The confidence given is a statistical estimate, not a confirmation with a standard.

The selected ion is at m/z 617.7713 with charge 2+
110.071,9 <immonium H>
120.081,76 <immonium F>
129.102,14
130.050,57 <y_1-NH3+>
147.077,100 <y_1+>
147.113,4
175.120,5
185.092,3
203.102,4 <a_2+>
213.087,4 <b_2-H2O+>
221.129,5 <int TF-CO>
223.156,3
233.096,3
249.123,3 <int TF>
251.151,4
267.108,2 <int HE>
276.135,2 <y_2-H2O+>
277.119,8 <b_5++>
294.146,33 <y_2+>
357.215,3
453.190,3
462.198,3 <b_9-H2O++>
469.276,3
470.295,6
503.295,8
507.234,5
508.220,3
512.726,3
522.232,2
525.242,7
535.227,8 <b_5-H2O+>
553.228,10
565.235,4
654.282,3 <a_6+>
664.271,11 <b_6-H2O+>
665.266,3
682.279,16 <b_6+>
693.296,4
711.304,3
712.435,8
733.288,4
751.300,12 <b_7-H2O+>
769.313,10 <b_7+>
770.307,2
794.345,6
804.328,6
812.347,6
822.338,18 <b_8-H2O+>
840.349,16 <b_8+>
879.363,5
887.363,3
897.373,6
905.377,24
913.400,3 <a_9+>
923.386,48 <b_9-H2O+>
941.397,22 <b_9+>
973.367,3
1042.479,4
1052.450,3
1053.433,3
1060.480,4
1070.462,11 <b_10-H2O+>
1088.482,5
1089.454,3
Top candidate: ETQGHESATFQ
ID confidence: 0.99
Other possibilities: none
Modifications: none; Chemical formula: C51H75N15O21; Monoisotopic mass: 1233.5262 Da; Backbone bonds with an ion: 6 of 10; Organism: Danio rerio; Precursor neutral mass: 1233.528 Da; Stretches of unproven order: E1-H5

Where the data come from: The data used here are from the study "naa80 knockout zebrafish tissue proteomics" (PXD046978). Organism: Danio rerio. Sample details: material: gut; genotype: wild type. Digestion enzyme: trypsin. Instrument: Orbitrap Exploris 480 (fragmentation by HCD).